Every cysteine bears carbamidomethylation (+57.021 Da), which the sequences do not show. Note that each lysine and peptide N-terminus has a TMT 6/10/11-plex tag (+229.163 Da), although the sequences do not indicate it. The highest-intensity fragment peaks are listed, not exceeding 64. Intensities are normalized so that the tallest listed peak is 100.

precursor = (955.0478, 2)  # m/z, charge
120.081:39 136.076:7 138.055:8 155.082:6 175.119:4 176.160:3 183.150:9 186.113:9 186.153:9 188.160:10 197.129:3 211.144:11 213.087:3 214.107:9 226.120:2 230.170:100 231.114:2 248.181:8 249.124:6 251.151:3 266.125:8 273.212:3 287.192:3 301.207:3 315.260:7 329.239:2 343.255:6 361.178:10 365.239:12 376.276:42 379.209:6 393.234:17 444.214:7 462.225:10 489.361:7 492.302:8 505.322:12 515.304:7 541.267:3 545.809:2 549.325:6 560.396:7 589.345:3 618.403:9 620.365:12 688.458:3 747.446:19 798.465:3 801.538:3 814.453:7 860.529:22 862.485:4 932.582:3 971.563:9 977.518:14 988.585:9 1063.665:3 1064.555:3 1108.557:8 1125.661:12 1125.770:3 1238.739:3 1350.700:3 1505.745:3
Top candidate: YVGALEDMLQALK, probability 99%
Molecular formula: C81[13C]8H147N17[15N]2O24S; Monoisotopic mass: 1908.0796 Da; Explained intensity: 43%; Source protein: Vesicle transport protein USE1 (USE1, Q9NZ43); Position in protein: 35-47; Taxon: Homo sapiens; Residues whose order the peaks leave open: L5-E6
Peak assignments:
mz,ion
230.170,tag ion
376.276,y1
393.234,b1
977.518,b7
620.365,b4
365.239,a1
492.302,b2
1108.557,b8
136.076,imm(Y)
489.361,y2
560.396,y3
515.304,y7-H2O^2
549.325,b3
862.485,b6
801.538,y5
932.582,y6
688.458,y4

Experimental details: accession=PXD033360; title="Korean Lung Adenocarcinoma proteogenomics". The biological material was derived from Homo sapiens. Conditions of this sample: material: lung tissue; clinical group: never-smoker lung adenocarcinoma without EGFR or ALK alteration; extract: tryptic peptides, high-pH reversed-phase fraction, global proteome; fraction: 19. enzyme=trypsin. Instrument = Q Exactive; fragmentation = HCD.